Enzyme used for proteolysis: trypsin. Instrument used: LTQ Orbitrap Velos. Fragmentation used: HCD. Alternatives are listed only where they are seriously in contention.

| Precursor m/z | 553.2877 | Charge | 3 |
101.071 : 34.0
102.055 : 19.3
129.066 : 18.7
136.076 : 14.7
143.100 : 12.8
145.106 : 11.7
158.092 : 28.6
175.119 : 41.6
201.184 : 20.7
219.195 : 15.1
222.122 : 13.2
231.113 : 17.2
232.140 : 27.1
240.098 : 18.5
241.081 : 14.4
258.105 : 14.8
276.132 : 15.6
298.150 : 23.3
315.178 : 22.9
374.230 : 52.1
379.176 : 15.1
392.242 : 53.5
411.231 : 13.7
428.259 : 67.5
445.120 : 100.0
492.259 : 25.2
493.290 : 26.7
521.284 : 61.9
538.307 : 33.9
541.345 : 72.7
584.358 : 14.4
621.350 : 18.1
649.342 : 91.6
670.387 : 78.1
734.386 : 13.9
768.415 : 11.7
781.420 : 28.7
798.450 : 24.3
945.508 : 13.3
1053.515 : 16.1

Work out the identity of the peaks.
175.119 is y1 +R | 232.140 is y2 +G | 379.176 is y3 +M[Oxidation] | 492.259 is y4 +L | 734.386 is y6 +EI | 392.242 is b1 +[iTRAQ8plex]-S | 521.284 is b2 +E | 649.342 is b3 +Q | 1053.515 is b6 +FQE | 158.092 is y1-NH3 | 315.178 is y3-CH4SO | 428.259 is y4-CH4SO | 541.345 is y5-CH4SO | 670.387 is y6-CH4SO | 798.450 is y7-CH4SO | 945.508 is y8-CH4SO | 493.290 is a2 | 621.350 is a3 | 101.071 is Imm-Q | 102.055 is Imm-E

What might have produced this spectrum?
[iTRAQ8plex]-SEQFQEILM[Oxidation]GR, almost certain

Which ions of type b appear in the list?
b1, b2, b3 and b6.

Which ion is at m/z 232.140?
The signal at m/z 232.140 corresponds to y2, namely the last 2 residues (GR), charge 1+.

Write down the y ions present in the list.
y1, y2, y3, y4 and y6.

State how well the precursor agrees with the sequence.
Referenced to the computed m/z of 553.2889, the error is -2.1 ppm.